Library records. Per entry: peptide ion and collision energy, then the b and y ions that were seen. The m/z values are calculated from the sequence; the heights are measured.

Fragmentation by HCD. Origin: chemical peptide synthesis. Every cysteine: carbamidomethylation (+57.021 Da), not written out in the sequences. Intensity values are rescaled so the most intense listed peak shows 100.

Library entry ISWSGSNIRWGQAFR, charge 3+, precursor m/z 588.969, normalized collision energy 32
175.119=7 y1
201.123=13 b2
393.224=2 y3
460.746=3 y7 2+
574.310=3 y9 2+
578.305=3 y5
617.826=6 y10 2+
646.336=39 y11 2+
689.852=93 y12 2+
764.384=5 y6
782.892=83 y13 2+
826.408=100 y14 2+

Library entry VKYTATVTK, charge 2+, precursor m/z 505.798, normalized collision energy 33
147.113=10 y1
228.171=16 b2
248.160=19 y2
347.229=10 y3
391.234=8 b3
448.277=10 y4
456.263=32 y8 2+
492.282=2 b4
519.314=11 y5
620.361=33 y6
664.366=4 b6
763.435=1 b7
783.425=100 y7
911.520=9 y8

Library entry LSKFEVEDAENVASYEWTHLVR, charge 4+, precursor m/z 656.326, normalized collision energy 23
175.119=2 y1
201.123=3 b2
406.232=2 y6 2+
417.224=3 b7 2+
470.754=3 y7 2+
474.737=8 b8 2+
492.253=3 y12 3+
510.256=6 b9 2+
552.285=7 y8 2+
574.777=8 b10 2+
595.801=22 y9 2+
605.329=4 b5
625.378=2 y5
631.320=100 y10 2+
673.325=1 y17 3+
680.854=21 y11 2+
681.333=22 b12 2+
704.398=9 b6
716.851=2 b13 2+
737.875=35 y12 2+
802.397=16 y13 2+
808.061=2 y20 3+
811.457=4 y6
833.440=4 b7
837.071=5 y21 3+
837.915=7 y14 2+
895.429=12 y15 2+
940.500=3 y7
948.467=5 b8
959.950=3 y16 2+
1019.504=5 b9
1103.563=2 y8
1148.547=5 b10
1262.590=5 b11

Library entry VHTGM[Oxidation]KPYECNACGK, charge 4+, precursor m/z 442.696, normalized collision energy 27
147.113=12 y1
182.586=3 y3 2+
204.134=61 y2
218.105=7 y4 2+
237.135=54 b2
271.623=3 b5 2+
335.671=6 b6 2+
338.182=9 b3
353.836=5 b9 3+
355.141=3 y6 2+
364.165=100 y3
384.197=3 b7 2+
395.204=6 b4
407.179=2 b10 3+
435.202=63 y4
445.194=5 b11 3+
465.729=47 b8 2+
468.873=2 b12 3+
530.250=63 b9 2+
542.239=16 b5
549.245=25 y5
610.265=23 b10 2+
613.768=4 y10 2+
667.287=24 b11 2+
670.334=6 b6
702.805=12 b12 2+
709.276=5 y6
1059.493=2 b9
1098.434=2 y9

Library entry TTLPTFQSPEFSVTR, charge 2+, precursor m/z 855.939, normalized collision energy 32
175.119=4 y1
203.103=23 b2
276.167=7 y2
316.187=2 b3
375.235=4 y3
413.239=1 b4
418.219=3 y7 2+
461.735=2 y8 2+
462.267=11 y4
514.287=1 b5
525.764=2 y9 2+
599.299=4 y10 2+
609.336=16 y5
649.822=1 y11 2+
661.356=1 b6
698.349=76 y12 2+
738.378=4 y6
754.891=14 y13 2+
835.431=97 y7
922.463=100 y8
1050.521=58 y9
1197.590=46 y10
1298.638=30 y11
1395.690=91 y12
1508.774=3 y13

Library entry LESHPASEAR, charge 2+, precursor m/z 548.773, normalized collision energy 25
175.119=3 y1
243.134=10 b2
246.156=27 y2
315.664=2 y6 2+
384.193=19 y7 2+
427.709=56 y8 2+
467.225=31 b4
492.231=14 y9 2+
533.268=6 y5
630.321=100 y6
767.379=5 y7
851.389=17 b8
854.411=19 y8
922.427=2 b9

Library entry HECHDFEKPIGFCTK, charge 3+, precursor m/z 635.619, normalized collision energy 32
147.113=14 y1
248.160=8 y2
267.109=20 b2
340.116=32 b5 2+
408.191=17 y3
411.713=22 y7 2+
413.650=15 b6 2+
475.760=11 y8 2+
478.172=31 b7 2+
542.219=14 b8 2+
612.281=41 y5
613.816=11 y10 2+
679.225=24 b5
725.365=16 y6
819.874=10 y13 2+
822.418=100 y7
826.294=21 b6
884.395=8 y14 2+
955.336=45 b7
1083.431=9 b8

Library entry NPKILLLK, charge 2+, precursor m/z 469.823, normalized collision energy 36
147.113=83 y1
212.103=8 b2
260.197=49 y2
340.198=13 b3
364.276=6 y6 2+
373.281=25 y3
412.802=100 y7 2+
453.282=28 b4
486.365=30 y4
566.366=36 b5
599.449=64 y5
679.450=29 b6
727.544=42 y6
792.534=4 b7
824.597=33 y7

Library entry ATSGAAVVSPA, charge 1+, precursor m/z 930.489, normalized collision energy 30
187.108=31 y2
274.140=20 y3
388.183=39 b5
459.220=69 b6
558.288=100 b7
657.357=36 b8

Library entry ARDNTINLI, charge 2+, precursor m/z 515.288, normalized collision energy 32
132.102=20 y1
245.186=13 y2
279.635=5 b5 2+
336.177=3 b6 2+
343.172=1 b3
359.229=1 y3
393.199=2 b7 2+
449.741=8 b8 2+
457.215=4 b4
558.263=49 b5
671.347=29 b6
785.390=100 b7
898.474=16 b8